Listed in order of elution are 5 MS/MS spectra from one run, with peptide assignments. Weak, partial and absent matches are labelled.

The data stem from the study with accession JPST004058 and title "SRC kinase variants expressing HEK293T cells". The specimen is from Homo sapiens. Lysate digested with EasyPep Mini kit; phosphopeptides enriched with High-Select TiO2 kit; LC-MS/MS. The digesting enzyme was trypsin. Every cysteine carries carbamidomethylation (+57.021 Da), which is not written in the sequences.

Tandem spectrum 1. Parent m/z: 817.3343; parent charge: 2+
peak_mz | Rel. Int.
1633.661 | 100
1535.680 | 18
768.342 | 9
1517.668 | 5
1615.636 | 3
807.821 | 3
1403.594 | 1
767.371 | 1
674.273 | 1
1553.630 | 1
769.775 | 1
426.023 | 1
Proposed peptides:
1. NDKSEEEQSSSS[+79.9663]VK (confidence 15%)
2. NDKSEEEQSSS[+79.9663]SVK (confidence 15%)
3. NDKSEEEQS[+79.9663]SSSVK (confidence 15%)
4. NDKSEEEQSS[+79.9663]SSVK (confidence 15%)
5. something unlisted (confidence 40%)
Too few site-determining ions to place the modification firmly.
Assigned peaks (first sequence): 674.273 is y6, 768.342 is precursor-H3PO4 2+, 1633.661 is precursor

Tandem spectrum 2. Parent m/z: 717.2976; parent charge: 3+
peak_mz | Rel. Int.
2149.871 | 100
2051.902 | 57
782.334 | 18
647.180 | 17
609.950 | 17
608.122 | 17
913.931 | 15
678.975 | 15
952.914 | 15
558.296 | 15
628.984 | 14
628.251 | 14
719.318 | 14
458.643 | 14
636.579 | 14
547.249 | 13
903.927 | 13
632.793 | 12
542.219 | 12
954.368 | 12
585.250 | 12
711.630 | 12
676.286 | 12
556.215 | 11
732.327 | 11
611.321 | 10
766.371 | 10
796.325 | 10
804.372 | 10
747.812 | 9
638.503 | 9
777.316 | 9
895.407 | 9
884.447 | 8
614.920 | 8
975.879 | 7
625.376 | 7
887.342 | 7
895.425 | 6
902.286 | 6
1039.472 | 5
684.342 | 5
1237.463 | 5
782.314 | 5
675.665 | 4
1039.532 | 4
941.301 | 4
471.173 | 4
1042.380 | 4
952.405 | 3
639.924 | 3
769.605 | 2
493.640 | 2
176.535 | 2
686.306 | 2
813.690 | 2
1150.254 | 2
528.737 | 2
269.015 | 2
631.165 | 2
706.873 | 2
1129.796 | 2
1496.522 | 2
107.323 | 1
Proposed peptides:
1. S[+79.9663]CSIDRSPGAGSLGS[+79.9663]PASQR (confidence 45%)
2. SCSIDRS[+79.9663]PGAGSLGS[+79.9663]PASQR (confidence 35%)
3. something unlisted (confidence 20%)
Too few site-determining ions to place the modification firmly.
Assigned peaks (first sequence): 558.296 is y5, 782.314 is y7, 895.407 is y8, 1039.472 is y10, 632.793 is y13 2+, 556.215 is b10 2+, 628.251 is b12 2+, 684.342 is y7-H3PO4, 884.447 is y9-H3PO4, 1237.463 is b12-H2O, 747.812 is b15-H3PO4 2+, 796.325 is b16-H3PO4 2+, 711.630 is precursor-NH3 3+, 2149.871 is precursor

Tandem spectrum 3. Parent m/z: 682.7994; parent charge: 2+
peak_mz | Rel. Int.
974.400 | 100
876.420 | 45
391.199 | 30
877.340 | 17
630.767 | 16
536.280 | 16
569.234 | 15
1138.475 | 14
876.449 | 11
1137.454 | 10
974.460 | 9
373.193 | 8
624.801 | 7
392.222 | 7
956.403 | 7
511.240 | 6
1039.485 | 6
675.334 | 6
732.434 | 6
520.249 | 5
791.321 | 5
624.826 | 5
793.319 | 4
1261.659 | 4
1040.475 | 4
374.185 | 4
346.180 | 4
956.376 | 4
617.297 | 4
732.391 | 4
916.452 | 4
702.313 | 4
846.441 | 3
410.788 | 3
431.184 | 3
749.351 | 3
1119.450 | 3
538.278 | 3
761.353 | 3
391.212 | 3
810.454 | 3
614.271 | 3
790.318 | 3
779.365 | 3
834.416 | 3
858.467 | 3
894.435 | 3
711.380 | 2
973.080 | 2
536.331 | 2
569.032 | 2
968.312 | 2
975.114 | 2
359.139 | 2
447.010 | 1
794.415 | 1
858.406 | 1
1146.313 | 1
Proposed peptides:
1. NLYPSSS[+79.9663]PYTR (confidence 80%)
2. NLYPSS[+79.9663]SPYTR (confidence 15%)
Too few site-determining ions to place the modification firmly.
Assigned peaks (first sequence): 536.280 is y4, 790.318 is y6, 877.340 is y7, 974.400 is y8, 1137.454 is y9, 569.234 is y9 2+, 391.199 is b3, 779.365 is y7-H3PO4, 876.420 is y8-H3PO4, 956.376 is y8-H2O, 1039.485 is y9-H3PO4, 1119.450 is y9-H2O, 520.249 is y9-H3PO4 2+, 373.193 is b3-H2O

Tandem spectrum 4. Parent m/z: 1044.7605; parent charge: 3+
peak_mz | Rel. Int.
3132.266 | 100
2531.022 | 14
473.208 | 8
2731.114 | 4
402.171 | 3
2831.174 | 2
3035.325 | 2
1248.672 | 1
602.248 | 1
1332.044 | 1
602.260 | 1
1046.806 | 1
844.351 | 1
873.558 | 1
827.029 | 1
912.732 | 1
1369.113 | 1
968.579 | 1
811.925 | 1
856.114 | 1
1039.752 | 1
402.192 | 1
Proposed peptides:
1. [+42.0106]-MEVAEPSS[+79.9663]PTEEEEEEEEHSAEPRPR (confidence 30%)
2. [+42.0106]-MEVAEPSSPTEEEEEEEEHS[+79.9663]AEPRPR (confidence 15%)
3. [+42.0106]-MEVAEPS[+79.9663]SPTEEEEEEEEHSAEPRPR (confidence 10%)
4. [+42.0106]-MEVAEPSSPT[+79.9663]EEEEEEEEHSAEPRPR (confidence 5%)
5. something unlisted (confidence 40%)
Too few site-determining ions to place the modification firmly.
Assigned peaks (first sequence): 2531.022 is y21, 2731.114 is y23, 402.171 is b3, 473.208 is b4, 602.248 is b5, 3132.266 is precursor

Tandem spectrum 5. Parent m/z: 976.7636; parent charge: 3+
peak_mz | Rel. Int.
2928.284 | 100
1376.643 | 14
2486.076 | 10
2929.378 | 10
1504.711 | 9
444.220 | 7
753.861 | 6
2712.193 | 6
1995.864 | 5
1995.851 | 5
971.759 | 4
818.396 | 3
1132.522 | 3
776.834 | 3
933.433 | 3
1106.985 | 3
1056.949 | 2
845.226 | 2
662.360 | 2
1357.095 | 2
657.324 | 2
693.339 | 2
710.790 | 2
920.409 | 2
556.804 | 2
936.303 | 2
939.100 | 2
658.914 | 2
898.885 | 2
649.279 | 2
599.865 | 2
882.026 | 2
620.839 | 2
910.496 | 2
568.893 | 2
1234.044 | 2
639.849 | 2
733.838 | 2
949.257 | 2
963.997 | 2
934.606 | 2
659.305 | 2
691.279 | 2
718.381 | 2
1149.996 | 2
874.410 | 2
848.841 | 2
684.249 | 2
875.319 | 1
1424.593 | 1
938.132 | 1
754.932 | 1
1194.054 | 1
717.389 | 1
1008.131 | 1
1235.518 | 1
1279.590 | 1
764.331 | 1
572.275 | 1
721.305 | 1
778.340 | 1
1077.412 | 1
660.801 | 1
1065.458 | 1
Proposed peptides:
1. SEPVKEESS[+79.9663]ELEQPFAQDTSSVGPDR (confidence 45%)
2. SEPVKEES[+79.9663]SELEQPFAQDTSSVGPDR (confidence 30%)
3. S[+79.9663]EPVKEESSELEQPFAQDTSSVGPDR (confidence 15%)
Too few site-determining ions to place the modification firmly.
Assigned peaks (first sequence): 444.220 is y4, 818.396 is y8, 933.433 is y9, 1132.522 is y11, 1279.590 is y12, 1376.643 is y13, 1504.711 is y14, 1065.458 is y19 2+, 2712.193 is y24, 1424.593 is b12, 776.834 is b13 2+, 898.885 is b15 2+, 1995.864 is b17, 1149.996 is b20 2+, 1056.949 is y19-NH3 2+, 1194.054 is b22-H3PO4 2+, 1234.044 is b22-H2O 2+, 2928.284 is precursor